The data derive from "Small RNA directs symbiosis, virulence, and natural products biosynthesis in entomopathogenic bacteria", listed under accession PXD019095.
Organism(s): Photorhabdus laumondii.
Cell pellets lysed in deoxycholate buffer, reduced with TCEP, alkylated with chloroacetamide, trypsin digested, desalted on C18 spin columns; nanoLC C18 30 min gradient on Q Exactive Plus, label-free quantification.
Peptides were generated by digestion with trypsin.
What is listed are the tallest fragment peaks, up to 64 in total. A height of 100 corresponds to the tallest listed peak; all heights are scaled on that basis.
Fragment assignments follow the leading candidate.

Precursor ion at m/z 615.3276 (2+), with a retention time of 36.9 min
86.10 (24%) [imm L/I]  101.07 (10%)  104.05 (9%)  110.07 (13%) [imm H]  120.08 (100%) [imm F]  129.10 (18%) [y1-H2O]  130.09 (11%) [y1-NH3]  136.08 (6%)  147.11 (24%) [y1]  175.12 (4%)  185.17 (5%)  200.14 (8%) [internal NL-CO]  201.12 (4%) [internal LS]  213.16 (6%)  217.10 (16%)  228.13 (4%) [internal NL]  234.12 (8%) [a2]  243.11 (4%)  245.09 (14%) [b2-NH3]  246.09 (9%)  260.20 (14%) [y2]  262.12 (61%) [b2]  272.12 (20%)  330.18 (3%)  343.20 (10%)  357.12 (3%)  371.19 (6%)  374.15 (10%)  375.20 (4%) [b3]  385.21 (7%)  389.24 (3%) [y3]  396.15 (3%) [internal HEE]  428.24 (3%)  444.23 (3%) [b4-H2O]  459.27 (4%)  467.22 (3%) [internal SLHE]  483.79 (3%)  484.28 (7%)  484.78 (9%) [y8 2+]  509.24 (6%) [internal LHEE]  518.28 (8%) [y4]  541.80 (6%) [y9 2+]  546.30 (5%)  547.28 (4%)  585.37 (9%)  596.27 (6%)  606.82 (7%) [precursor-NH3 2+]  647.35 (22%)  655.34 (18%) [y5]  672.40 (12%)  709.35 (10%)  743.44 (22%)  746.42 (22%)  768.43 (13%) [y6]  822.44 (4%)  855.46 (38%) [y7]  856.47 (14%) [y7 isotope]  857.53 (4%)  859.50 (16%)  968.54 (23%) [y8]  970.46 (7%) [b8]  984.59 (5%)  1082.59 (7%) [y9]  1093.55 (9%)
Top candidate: FNLSLHEELK
ID confidence: 99%
Formula: C56H88N14O17; Monoisotopic mass: 1228.6452 Da; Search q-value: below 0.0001; Protein's organism: Photorhabdus laumondii; Order taken from the database: none